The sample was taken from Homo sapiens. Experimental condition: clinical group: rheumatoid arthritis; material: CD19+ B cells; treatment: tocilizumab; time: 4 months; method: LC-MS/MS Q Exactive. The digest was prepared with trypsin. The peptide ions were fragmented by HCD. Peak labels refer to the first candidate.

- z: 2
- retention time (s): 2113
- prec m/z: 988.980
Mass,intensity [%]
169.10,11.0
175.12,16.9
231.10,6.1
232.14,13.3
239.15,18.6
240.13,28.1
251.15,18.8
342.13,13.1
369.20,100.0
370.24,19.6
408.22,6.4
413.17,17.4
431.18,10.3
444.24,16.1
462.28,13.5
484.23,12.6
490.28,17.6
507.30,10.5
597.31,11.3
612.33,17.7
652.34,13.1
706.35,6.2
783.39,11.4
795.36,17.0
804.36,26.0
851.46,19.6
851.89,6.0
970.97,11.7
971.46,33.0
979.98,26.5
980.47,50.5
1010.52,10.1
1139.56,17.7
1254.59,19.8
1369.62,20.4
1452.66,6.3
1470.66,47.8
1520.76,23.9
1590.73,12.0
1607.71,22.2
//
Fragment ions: y(1) 175.12; y(2) 232.14; y(3) 369.20; y(4) 484.23; y(5) 597.31; y(6) 783.39; y(8) 1010.52; y(9) 1139.56; y(10) 1254.59; y(11) 1369.62; y(12) 1470.66; y(13) 1607.71; y(13) 2+ 804.36; b(3) 370.24; b(4) 507.30; y(13)-H2O 2+ 795.36; y(14)-H2O 2+ 851.89; b(2)-H2O 239.15; b(2)-NH3 240.13; b(4)-NH3 490.28; b(6)-NH3 706.35; parent-H2O 2+ 979.98; parent-NH3 2+ 980.47; int(LH) 251.15
Assignment: QKLHTDDELNWLDHGR
P(correct): 99%
Calculated mass: 1975.9500 Da
Intensity explained: 70%
Source protein: Talin-1 (TLN1, Q9Y490)
Species: Homo sapiens
Measured neutral mass: 1975.945 Da
Order not shown by the fragments: Q1-L3, L9-N10